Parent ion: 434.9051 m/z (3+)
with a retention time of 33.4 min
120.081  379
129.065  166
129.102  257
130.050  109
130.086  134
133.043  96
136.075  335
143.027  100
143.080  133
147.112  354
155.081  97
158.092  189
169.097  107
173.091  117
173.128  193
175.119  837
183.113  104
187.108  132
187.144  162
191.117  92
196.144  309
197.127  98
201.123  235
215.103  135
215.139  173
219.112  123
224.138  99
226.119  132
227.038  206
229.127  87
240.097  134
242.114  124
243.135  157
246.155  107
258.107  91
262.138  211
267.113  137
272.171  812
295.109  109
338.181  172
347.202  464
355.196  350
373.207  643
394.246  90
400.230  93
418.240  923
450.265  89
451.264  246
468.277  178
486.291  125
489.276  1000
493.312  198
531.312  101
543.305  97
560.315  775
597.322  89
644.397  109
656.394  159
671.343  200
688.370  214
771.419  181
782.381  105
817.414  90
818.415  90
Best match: LSATLEQAAATAR (firm)
Chemical formula: C54H95N17O20
Monoisotopic mass: 1301.6939 Da
Explained intensity: 57%
Bond coverage: 10 of 12
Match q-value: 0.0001
Protein: Epiplakin (EPPK1, P58107)
Taxon: Homo sapiens
Ions assigned: {"internal-AA": 143.080, "internal-AT-H2O": 155.081, "y1-NH3": 158.092, "internal-AT": 173.091, "a2": 173.128, "y1": 175.119, "b2-H2O": 183.113, "internal-TL-CO": 187.144, "internal-TL-H2O": 197.127, "b2": 201.123, "internal-TL": 215.139, "y2-NH3": 229.127, "internal-EQ-H2O": 240.097, "internal-LE": 243.135, "y2": 246.155, "internal-EQ": 258.107, "y3": 347.202, "b4-H2O": 355.196, "b4": 373.207, "y4-H2O": 400.230, "y4": 418.240, "b5-H2O": 468.277, "b5": 486.291, "y5": 489.276, "y6": 560.315, "b6-H2O": 597.322, "y7-NH3": 671.343, "y7": 688.370, "y8": 817.414, "y8 isotope": 818.415}

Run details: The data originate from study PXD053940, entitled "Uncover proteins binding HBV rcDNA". Source organism: Homo sapiens. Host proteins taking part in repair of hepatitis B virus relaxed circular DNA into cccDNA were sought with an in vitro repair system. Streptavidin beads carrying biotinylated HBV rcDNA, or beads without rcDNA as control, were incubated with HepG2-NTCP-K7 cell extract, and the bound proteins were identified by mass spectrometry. Experimental condition: strain: HepG2-NTCP-K7; material: cell extract; time: 5 min; extract: streptavidin bead pull-down, urea elution. Digestion of the proteins employed trypsin. Instrument: Orbitrap Exploris 480, HCD.